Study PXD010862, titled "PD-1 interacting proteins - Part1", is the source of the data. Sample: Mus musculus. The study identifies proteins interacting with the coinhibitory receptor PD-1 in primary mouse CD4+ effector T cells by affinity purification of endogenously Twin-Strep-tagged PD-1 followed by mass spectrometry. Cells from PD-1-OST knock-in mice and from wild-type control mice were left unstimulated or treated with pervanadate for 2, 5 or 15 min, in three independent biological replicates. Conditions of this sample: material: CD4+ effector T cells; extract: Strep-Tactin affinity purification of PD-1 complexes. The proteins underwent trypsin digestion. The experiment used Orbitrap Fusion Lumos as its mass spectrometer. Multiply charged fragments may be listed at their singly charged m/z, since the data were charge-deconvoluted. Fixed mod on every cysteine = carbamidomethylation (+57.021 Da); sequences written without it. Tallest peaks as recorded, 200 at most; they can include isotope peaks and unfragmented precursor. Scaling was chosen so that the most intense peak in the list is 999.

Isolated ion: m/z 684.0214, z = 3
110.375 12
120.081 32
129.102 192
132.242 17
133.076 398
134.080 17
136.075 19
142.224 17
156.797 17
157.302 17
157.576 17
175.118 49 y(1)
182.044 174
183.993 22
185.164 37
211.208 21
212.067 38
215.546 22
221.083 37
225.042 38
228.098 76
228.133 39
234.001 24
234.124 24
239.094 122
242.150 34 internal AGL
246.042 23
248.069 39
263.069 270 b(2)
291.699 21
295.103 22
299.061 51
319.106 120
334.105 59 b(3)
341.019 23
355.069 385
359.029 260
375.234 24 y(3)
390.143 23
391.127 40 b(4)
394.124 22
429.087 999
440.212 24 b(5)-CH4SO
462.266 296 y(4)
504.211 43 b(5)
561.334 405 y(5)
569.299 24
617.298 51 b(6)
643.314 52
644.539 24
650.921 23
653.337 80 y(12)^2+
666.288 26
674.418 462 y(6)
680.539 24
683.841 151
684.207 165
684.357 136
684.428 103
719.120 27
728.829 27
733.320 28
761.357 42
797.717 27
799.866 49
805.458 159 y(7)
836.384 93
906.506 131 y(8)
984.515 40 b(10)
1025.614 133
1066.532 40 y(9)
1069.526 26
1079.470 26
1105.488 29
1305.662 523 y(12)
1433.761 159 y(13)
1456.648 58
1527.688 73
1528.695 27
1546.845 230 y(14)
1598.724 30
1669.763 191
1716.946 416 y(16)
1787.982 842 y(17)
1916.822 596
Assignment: DM[Oxidation]AGLLKPAACTMLVSSLR (confidence 99%)
Molecular formula: C86H152N24O27S3
Precursor mass error: +0.1 ppm
Intensity explained: 44%
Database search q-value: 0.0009
Observed mass: 2049.042 Da
Residues the ladder does not order: D1-M2, P8-A10, S17-L18